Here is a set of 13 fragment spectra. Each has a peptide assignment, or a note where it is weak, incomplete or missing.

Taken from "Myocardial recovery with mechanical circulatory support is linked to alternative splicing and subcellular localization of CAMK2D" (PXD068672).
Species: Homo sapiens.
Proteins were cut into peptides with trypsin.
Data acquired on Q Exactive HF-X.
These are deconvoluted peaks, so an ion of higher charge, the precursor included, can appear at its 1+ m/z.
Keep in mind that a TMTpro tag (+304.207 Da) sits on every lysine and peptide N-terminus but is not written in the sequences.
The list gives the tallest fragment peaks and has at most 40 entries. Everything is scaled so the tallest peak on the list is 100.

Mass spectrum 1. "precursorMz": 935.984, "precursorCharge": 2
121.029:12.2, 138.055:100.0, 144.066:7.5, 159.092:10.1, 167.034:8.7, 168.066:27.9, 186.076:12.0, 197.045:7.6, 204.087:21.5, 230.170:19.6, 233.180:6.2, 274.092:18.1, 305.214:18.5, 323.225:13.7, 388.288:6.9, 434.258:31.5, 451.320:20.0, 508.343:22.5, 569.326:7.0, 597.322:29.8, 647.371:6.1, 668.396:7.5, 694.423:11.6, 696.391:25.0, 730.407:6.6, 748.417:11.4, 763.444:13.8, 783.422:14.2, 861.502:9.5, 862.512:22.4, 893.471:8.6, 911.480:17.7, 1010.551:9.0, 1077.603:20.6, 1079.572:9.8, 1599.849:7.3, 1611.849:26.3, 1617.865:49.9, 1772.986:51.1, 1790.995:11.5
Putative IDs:
1. EYVSQVS[Phospho]WGK | almost certain
Bonds covered: 9 of 9
Protein's organism: Homo sapiens
Peak labels: imm W (159.092), tag ion (305.214), b1 (434.258), y1 (451.320), y2 (508.343), a2 (569.326), b2 (597.322), a3 (668.396), y3 (694.423), b3 (696.391), y4-H3PO4 (763.444), b4 (783.422), y5-H3PO4 (862.512), b5-H2O (893.471), b5 (911.480), b6 (1010.551), y7-H3PO4 (1077.603), b7-H3PO4 (1079.572)

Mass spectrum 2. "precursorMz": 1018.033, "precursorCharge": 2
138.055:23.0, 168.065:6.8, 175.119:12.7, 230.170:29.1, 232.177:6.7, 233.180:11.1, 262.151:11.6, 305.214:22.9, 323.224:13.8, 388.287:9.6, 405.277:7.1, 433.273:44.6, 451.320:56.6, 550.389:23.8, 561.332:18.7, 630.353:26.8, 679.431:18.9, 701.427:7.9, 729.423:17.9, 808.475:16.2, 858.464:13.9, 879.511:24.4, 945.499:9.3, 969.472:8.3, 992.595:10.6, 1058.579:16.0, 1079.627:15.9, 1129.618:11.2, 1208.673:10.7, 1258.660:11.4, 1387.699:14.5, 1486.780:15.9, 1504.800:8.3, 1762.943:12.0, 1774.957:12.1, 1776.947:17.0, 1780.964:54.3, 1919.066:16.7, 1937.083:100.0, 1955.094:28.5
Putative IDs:
1. QQS[Phospho]VESLAEEVK | almost certain
Bonds covered: 10 of 11
Protein's organism: Homo sapiens
Peak labels: tag ion (305.214), a1 (405.277), b1 (433.273), y1 (451.320), y2 (550.389), b2 (561.332), b3-H3PO4 (630.353), y3 (679.431), b4-H3PO4 (729.423), y4 (808.475), b5-H3PO4 (858.464), y5 (879.511), b6-H3PO4 (945.499), y6 (992.595), b7-H3PO4 (1058.579), y7 (1079.627), b8-H3PO4 (1129.618), y8 (1208.673), b9-H3PO4 (1258.660), b10-H3PO4 (1387.699), b11-H3PO4 (1486.780)

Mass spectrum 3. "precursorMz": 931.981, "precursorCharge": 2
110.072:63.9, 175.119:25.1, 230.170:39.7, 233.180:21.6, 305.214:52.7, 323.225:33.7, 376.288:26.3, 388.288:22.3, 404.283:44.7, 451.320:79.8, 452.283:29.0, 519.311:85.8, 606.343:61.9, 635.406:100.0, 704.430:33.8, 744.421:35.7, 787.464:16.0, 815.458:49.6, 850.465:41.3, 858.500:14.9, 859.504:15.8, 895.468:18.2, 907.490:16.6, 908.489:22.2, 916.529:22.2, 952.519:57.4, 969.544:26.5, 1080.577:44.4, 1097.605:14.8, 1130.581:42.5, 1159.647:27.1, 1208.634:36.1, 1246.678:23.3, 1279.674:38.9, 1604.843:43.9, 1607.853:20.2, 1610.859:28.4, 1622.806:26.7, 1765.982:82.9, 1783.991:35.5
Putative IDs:
1. VDSPFGPGS[Phospho]PSK | almost certain
Bonds covered: 7 of 11
Protein's organism: Homo sapiens
Peak labels: tag ion (305.214), a1 (376.288), b1 (404.283), y1 (451.320), b2 (519.311), b3 (606.343), y3 (635.406), y4-H3PO4 (704.430), b5 (850.465), y6-H3PO4 (858.500), y6-H3PO4 isotope (859.504), b6 (907.490), b9-H3PO4 (1130.581), y9-H3PO4 (1159.647), y10-H3PO4 (1246.678)

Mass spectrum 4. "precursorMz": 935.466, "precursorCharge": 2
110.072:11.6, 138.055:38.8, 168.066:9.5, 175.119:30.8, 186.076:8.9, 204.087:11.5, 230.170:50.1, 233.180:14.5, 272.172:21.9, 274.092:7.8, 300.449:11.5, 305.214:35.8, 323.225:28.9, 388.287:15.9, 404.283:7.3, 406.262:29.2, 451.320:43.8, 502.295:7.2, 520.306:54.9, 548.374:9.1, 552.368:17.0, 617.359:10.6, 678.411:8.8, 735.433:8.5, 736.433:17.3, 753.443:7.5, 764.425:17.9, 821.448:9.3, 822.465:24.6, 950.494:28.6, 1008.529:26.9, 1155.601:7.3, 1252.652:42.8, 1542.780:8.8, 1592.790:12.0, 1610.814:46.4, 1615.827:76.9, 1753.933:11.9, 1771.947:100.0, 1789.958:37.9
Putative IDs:
1. TNPFGES[Phospho]GGSTK | more likely than not
2. TNPFGESGGS[Phospho]TK | less likely
The peaks do not settle the modification site.
Protein's organism: Homo sapiens
Peak labels (top candidate): tag ion (305.214), b1 (406.262), y1 (451.320), b2-H2O (502.295), b2 (520.306), y2 (552.368), b3 (617.359), y4-H2O (678.411), y5-H2O (735.433), a4 (736.433), y5 (753.443), b4 (764.425), b5 (821.448), y6-H3PO4 (822.465), b6 (950.494), y8-H3PO4 (1008.529), y9-H3PO4 (1155.601), y10-H3PO4 (1252.652)

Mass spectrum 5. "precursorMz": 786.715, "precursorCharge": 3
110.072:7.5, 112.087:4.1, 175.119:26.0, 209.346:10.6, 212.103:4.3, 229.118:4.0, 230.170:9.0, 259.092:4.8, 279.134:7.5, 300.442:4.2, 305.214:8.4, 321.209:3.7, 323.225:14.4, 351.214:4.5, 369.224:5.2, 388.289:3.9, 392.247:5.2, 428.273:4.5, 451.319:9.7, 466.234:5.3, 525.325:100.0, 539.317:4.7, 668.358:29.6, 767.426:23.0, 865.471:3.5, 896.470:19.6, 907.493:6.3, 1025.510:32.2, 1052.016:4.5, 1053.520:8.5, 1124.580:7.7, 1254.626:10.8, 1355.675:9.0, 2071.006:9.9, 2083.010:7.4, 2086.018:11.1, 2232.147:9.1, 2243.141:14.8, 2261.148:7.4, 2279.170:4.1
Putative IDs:
1. SFEVEEVETPNST[Phospho]PPRR | more likely than not
2. SFEVEEVET[Phospho]PNSTPPRR | less likely
3. SFEVEEVETPNS[Phospho]TPPRR | less likely
The peaks do not settle the modification site.
Protein's organism: Homo sapiens
Peak labels (top candidate): imm R-NH3 (112.087), y1 (175.119), internal PN (212.103), internal EV (229.118), internal EE (259.092), tag ion (305.214), internal PPR (351.214), b1 (392.247), y3 (428.273), y4 (525.325), b2 (539.317), b3 (668.358), b4 (767.426), b5 (896.470), b6 (1025.510), b7 (1124.580)

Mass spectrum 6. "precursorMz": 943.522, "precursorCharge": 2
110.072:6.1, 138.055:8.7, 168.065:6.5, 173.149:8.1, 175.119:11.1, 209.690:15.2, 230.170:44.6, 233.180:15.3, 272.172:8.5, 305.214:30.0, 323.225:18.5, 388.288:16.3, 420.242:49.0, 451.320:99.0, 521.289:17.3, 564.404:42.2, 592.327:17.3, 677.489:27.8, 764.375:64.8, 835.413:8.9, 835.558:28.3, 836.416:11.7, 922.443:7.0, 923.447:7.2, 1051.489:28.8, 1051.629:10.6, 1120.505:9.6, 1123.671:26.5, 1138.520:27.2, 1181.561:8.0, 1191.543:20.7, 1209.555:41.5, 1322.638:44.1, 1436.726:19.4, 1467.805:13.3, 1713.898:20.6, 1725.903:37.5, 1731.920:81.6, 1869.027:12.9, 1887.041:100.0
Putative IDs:
1. DTAGDASESALLK | almost certain
Bonds covered: 11 of 12
Protein's organism: Homo sapiens
Peak labels: tag ion (305.214), b1 (420.242), y1 (451.320), b2 (521.289), y2 (564.404), b3 (592.327), y3 (677.489), b5 (764.375), b6 (835.413), y5 (835.558), b7 (922.443), b7 isotope (923.447), b8 (1051.489), y7 (1051.629), b9-H2O (1120.505), b9 (1138.520), a10 (1181.561), b10-H2O (1191.543), b10 (1209.555), b11 (1322.638)

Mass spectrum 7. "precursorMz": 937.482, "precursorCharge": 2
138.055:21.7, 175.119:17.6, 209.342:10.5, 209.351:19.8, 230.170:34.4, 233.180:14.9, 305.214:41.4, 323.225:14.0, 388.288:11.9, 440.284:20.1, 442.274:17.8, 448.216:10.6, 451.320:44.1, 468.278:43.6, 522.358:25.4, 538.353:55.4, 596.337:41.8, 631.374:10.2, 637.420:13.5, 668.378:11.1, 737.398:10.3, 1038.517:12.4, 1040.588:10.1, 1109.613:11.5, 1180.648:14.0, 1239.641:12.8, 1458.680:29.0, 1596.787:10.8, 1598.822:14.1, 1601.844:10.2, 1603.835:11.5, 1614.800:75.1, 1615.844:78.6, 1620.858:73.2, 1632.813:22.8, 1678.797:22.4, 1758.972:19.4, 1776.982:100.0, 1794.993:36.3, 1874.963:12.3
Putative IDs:
1. YQAS[Phospho]TSNTVSK | highly likely
Bonds covered: 6 of 10
Protein's organism: Homo sapiens
Peak labels: tag ion (305.214), a1 (440.284), y1 (451.320), b1 (468.278), y2 (538.353), b2 (596.337), y3 (637.420), b7-H3PO4 (1038.517), y7 (1040.588), y8-H3PO4 (1109.613), y9-H3PO4 (1180.648)

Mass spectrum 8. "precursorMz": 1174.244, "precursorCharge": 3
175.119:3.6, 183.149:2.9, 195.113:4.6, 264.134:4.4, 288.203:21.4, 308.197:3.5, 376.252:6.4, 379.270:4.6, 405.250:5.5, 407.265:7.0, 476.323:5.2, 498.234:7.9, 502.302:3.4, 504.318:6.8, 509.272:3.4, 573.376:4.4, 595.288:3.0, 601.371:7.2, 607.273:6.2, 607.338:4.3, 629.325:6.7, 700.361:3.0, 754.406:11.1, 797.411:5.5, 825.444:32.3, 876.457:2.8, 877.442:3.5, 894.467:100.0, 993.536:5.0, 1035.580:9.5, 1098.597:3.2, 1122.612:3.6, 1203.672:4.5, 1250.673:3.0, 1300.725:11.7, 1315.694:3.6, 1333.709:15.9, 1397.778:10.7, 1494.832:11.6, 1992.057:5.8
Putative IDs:
1. ASGSFAPISQT[Phospho]PPSFS[Phospho]PPPPLVPPAPEDLR | more likely than not
2. ASGSFAPISQT[Phospho]PPS[Phospho]FSPPPPLVPPAPEDLR | less likely
The peaks do not settle the modification site.
Protein's organism: Homo sapiens
Peak labels (top candidate): y1 (175.119), internal PP (195.113), y2 (288.203), internal PPL (308.197), b1 (376.252), internal PPPL (405.250), internal PPLV (407.265), internal PPPPL (502.302), internal PPPLV (504.318), internal PPPPLV (601.371), internal PPAPED (607.273), b4 (607.338), y5 (629.325), y6 (700.361), b5 (754.406), y7 (797.411), b6 (825.444), y8-H2O (876.457), y8-NH3 (877.442), y8 (894.467), y9 (993.536), b8 (1035.580), b9 (1122.612), y11 (1203.672), b10 (1250.673), y12 (1300.725), b11-H3PO4 (1333.709), y13 (1397.778), y14 (1494.832), y19-H3PO4 (1992.057)

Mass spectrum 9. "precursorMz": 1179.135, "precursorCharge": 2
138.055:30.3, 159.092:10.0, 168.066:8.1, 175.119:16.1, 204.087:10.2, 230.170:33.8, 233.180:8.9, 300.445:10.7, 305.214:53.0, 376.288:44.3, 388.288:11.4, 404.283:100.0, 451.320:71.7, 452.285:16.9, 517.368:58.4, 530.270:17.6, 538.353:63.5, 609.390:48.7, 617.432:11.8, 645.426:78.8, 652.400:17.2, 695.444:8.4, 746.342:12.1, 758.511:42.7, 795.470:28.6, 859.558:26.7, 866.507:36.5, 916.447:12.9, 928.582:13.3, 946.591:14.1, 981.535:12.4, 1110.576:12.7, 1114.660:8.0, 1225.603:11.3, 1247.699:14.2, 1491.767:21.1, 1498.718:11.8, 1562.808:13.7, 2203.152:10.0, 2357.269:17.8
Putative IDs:
1. VLQLTSWDEDAWASK | almost certain
Bonds covered: 14 of 14
Protein's organism: Homo sapiens
Peak labels: imm W (159.092), tag ion (305.214), a1 (376.288), b1 (404.283), y1 (451.320), b2 (517.368), y2 (538.353), y3 (609.390), a3 (617.432), b3 (645.426), b4 (758.511), y4 (795.470), b5 (859.558), y5 (866.507), b6-H2O (928.582), b6 (946.591), y6 (981.535), y7 (1110.576), b7-H2O (1114.660), y8 (1225.603), b8 (1247.699), b10 (1491.767), y10 (1498.718), b11 (1562.808), precursor (2357.269)

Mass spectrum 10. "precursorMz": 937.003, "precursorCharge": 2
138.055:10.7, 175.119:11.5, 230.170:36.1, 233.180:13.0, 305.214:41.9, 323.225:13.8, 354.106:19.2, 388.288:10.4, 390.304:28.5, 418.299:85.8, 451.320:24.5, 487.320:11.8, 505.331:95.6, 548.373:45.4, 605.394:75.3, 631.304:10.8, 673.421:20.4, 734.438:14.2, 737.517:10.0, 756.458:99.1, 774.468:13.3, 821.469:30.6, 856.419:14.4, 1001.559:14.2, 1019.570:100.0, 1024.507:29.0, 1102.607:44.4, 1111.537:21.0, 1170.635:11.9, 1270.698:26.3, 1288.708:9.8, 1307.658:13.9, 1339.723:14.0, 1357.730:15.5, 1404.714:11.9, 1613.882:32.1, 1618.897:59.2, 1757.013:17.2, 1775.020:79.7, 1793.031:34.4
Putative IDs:
1. LSPAT[Phospho]PTSEGPK | highly likely
2. LSPATPT[Phospho]SEGPK | less likely
The peaks do not settle the modification site.
Bonds covered: 9 of 11
Protein's organism: Homo sapiens
Peak labels (top candidate): tag ion (305.214), a1 (390.304), b1 (418.299), y1 (451.320), b2-H2O (487.320), b2 (505.331), y2 (548.373), y3 (605.394), b4 (673.421), y4 (734.438), b5-H3PO4 (756.458), y5 (821.469), y7-H2O (1001.559), y7 (1019.570), y8-H3PO4 (1102.607), b9-H3PO4 (1170.635), y10-H3PO4 (1270.698), y11-H3PO4 (1357.730)

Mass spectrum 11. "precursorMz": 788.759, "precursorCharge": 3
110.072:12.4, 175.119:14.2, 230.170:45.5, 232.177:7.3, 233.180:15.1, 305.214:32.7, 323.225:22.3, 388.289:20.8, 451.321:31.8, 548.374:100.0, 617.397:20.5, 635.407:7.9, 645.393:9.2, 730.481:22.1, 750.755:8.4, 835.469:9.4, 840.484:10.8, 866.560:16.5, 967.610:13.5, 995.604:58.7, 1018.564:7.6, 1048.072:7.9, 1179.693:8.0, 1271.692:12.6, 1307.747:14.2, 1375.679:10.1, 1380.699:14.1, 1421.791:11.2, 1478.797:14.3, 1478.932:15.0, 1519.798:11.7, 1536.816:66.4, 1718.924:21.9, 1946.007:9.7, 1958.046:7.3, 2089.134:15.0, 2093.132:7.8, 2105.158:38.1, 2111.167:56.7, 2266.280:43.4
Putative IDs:
1. KEEPSQNDIS[Phospho]PK | almost certain
Bonds covered: 8 of 11
Protein's organism: Homo sapiens
Peak labels: tag ion (305.214), y1 (451.321), y2 (548.374), y3-H3PO4 (617.397), y4-H3PO4 (730.481), b2 (866.560), a3 (967.610), b3 (995.604), b5 (1179.693), y9-H3PO4 (1271.692), b6 (1307.747), b7 (1421.791), b8-NH3 (1519.798), b8 (1536.816), b10-H3PO4 (1718.924)

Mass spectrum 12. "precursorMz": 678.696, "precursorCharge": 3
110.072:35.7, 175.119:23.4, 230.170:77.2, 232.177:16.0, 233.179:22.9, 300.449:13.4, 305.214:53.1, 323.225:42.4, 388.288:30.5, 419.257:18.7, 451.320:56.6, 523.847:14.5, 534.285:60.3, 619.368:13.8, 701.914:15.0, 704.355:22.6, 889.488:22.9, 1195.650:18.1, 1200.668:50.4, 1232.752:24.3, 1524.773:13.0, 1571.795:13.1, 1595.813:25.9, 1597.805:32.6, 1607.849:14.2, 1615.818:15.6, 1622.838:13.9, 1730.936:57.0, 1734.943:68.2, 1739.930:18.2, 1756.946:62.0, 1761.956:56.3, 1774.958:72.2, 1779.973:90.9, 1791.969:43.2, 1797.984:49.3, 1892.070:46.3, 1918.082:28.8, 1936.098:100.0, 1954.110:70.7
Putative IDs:
1. NDTS[Phospho]GEYKK | more likely than not
2. NDT[Phospho]SGEYKK | less likely
The peaks do not settle the modification site.
Protein's organism: Homo sapiens
Peak labels (top candidate): tag ion (305.214), b1 (419.257), y1 (451.320), y3++ (523.847), b2 (534.285), y7-H3PO4++ (701.914), b4-H3PO4 (704.355), y5 (1232.752), y8-H2O (1597.805), y8 (1615.818)

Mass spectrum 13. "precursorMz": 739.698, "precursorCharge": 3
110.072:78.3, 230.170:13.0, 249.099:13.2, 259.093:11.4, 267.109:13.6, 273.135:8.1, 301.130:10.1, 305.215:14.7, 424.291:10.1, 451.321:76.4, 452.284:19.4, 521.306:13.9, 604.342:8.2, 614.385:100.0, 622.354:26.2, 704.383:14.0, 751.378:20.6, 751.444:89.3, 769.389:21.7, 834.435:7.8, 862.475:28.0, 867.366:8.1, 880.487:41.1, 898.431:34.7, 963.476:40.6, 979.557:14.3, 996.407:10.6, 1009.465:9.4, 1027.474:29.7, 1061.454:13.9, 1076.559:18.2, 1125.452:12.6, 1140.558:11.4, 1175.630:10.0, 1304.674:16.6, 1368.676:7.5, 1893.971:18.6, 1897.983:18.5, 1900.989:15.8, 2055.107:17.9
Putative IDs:
1. FS[Phospho]TM[Oxidation]EELVEHYK | highly likely
2. FST[Phospho]M[Oxidation]EELVEHYK | less likely
The peaks do not settle the modification site.
Bonds covered: 9 of 11
Protein's organism: Homo sapiens
Peak labels (top candidate): imm H (110.072), internal EH-H2O (249.099), internal EE (259.093), internal EH (267.109), internal HY-CO (273.135), internal HY (301.130), tag ion (305.215), a1 (424.291), y1 (451.321), b1 (452.284), b2-H3PO4 (521.306), y2 (614.385), b3-H3PO4 (622.354), y3 (751.444), b4-H3PO4 (769.389), y4-H2O (862.475), b4 (867.366), y4 (880.487), b5-H3PO4 (898.431), y5 (979.557), b5 (996.407), b6-H3PO4 (1027.474), b6-CH4SO (1061.454), b6 (1125.452), b7-H3PO4 (1140.558), b9-H3PO4 (1368.676)